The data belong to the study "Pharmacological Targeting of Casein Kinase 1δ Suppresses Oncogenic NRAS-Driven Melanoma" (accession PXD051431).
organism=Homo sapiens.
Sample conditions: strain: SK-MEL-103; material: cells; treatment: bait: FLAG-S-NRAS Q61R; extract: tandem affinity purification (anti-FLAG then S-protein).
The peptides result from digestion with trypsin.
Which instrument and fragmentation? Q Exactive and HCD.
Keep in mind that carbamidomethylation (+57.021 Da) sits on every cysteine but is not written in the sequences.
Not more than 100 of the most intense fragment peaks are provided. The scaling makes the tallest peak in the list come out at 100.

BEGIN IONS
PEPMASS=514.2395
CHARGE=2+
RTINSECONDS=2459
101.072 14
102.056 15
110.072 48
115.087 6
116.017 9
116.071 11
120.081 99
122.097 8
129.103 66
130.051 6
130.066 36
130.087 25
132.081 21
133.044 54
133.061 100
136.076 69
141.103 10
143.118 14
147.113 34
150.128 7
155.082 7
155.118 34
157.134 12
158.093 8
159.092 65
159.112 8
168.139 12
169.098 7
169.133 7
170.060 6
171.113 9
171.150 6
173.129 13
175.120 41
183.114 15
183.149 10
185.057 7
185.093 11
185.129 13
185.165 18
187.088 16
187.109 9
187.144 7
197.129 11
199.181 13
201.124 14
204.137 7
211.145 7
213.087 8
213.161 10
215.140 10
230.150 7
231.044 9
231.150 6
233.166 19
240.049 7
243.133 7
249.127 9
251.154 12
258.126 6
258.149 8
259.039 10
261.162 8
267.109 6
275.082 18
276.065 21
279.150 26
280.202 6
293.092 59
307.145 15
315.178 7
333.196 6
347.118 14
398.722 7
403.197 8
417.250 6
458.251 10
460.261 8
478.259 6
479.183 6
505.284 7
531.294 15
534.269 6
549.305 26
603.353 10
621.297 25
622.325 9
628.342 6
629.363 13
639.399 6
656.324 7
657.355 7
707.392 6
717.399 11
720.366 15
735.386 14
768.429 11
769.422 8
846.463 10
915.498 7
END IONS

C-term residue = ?
N (asparagine).

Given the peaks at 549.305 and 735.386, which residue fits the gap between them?
The gap amounts to 186.081; the matching residue is tryptophan (W) at residue mass 186.079.

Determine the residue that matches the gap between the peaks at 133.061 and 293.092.
Gap of 160.031 observed, consistent with residue mass 160.031 for cysteine (C) with carbamidomethylation.

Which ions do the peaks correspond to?
133.06  y1
293.09  y2
230.15  b2
549.31  b5
735.39  b6
275.08  y2-H2O
276.07  y2-NH3
460.26  b4-H2O
531.29  b5-H2O
707.39  a6
120.08  Imm-F
133.04  Imm-C(cam)
159.09  Imm-W

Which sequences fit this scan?
KTFTAWCN (confidence 98%)